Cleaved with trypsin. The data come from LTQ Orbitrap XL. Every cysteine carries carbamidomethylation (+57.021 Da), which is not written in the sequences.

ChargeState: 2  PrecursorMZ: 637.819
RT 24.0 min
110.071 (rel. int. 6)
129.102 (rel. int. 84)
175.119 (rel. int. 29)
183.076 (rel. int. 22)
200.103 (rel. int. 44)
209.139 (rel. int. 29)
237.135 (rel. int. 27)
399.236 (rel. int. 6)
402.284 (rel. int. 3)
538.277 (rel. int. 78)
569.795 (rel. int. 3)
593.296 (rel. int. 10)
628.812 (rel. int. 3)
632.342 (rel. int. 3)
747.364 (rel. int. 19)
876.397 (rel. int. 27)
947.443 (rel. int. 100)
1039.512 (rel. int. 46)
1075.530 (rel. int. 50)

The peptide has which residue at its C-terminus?
R, arginine.

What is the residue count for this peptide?
Its length is 11 residues.

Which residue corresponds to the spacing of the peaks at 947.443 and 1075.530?
The interval measures 128.087 and matches lysine (K), residue mass 128.095.

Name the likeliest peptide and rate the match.
AQKAEDDDKVR - 0.99

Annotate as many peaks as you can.
175.119: y1
183.076: b2-NH3
200.103: b2
399.236: b4
402.284: y3
538.277: y9 2+
593.296: y10-H2O 2+
628.812: precursor-H2O 2+
632.342: y5
747.364: y6
876.397: y7
947.443: y8
1075.530: y9

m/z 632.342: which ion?
The peak at m/z 632.342 is the ion y5, which here means the last 5 residues (DDKVR), charge 1+.

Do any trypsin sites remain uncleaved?
2; cleavage was missed after K3 and K9.